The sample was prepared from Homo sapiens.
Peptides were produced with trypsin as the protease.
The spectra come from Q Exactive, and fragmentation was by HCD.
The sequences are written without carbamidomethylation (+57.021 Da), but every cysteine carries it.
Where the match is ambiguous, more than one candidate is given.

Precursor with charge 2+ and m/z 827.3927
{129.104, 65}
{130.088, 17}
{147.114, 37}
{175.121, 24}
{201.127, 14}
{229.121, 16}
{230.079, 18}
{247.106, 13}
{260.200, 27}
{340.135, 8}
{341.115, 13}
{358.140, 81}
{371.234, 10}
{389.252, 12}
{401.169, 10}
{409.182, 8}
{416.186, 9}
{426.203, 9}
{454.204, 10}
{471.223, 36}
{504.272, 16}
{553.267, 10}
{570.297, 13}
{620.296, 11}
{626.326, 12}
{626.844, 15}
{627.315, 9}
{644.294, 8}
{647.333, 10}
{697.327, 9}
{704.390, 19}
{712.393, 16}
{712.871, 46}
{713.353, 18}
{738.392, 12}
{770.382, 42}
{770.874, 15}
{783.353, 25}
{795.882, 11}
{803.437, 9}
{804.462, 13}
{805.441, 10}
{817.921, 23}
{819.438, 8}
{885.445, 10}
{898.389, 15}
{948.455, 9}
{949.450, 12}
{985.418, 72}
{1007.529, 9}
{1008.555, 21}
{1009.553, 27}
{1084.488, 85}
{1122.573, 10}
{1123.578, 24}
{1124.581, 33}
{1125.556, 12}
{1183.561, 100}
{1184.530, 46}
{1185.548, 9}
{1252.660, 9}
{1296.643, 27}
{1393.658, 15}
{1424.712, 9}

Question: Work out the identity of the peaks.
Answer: 175.12 = y1 | 620.30 = y5 | 783.35 = y6 | 898.39 = y7 | 985.42 = y8 | 1084.49 = y9 | 1183.56 = y10 | 1296.64 = y11 | 1424.71 = y12 | 230.08 = b2 | 358.14 = b3 | 471.22 = b4 | 570.30 = b5 | 340.14 = b3-H2O | 341.12 = b3-NH3 | 454.20 = b4-NH3 | 553.27 = b5-NH3 | 738.39 = b7-H2O

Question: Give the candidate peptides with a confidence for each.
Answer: DNQIVVSDYAQMDR, probability 0.99

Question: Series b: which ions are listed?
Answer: b2, b3, b4 and b5.

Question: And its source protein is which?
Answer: T-complex protein 1 subunit delta (CCT4, P50991), residues 261 to 274.

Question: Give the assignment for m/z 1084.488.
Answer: The peak at m/z 1084.488 is y9: the last 9 residues (VSDYAQMDR), charge 1+.

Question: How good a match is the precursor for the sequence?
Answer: Compared with the calculated m/z (827.3805), the error amounts to +14.8 ppm.